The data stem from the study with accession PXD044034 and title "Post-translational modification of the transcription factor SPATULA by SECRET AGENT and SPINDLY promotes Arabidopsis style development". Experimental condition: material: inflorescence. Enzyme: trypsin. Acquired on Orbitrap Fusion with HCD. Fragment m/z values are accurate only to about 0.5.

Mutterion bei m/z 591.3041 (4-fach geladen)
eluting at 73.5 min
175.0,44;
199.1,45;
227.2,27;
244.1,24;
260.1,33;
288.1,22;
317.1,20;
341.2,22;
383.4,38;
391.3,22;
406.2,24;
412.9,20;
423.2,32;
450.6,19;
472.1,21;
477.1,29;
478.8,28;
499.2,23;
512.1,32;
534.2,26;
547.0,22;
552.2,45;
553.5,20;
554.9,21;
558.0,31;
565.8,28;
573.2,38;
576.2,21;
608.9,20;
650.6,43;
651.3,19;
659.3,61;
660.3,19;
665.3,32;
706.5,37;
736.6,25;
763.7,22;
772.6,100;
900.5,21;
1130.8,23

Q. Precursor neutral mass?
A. The neutral mass is 2361.187 Da, from (m/z − 1.00728) × 4.

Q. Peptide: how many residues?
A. Residue count: 20.

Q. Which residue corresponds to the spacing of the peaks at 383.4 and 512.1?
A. For a gap of 128.7, the match is glutamate (E), with residue mass 129.0.

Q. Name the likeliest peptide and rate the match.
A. LLAMNYINEGLDDKLFEAHR (prob. 99%)

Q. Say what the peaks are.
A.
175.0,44 [y1];
199.1,45 [a2];
227.2,27 [b2];
244.1,24 [?];
260.1,33 [?];
288.1,22 [?];
317.1,20 [?];
341.2,22 [?];
383.4,38 [y3];
391.3,22 [?];
406.2,24 [?];
412.9,20 [?];
423.2,32 [?];
450.6,19 [?];
472.1,21 [?];
477.1,29 [?];
478.8,28 [?];
499.2,23 [?];
512.1,32 [y4];
534.2,26 [?];
547.0,22 [?];
552.2,45 [?];
553.5,20 [?];
554.9,21 [?];
558.0,31 [?];
565.8,28 [y9^2];
573.2,38 [?];
576.2,21 [?];
608.9,20 [?];
650.6,43 [?];
651.3,19 [y11^2];
659.3,61 [y5];
660.3,19 [y5+i];
665.3,32 [b12-H2O^2];
706.5,37 [b6];
736.6,25 [?];
763.7,22 [?];
772.6,100 [y6 or y13^2];
900.5,21 [y7];
1130.8,23 [y9]

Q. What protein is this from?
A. Probable UDP-N-acetylglucosamine--peptide N-acetylglucosaminyltransferase SPINDLY (SPY, Q96301), residues 438 to 457; it is shared, with other genes numbering 3.

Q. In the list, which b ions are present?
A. b2 and b6.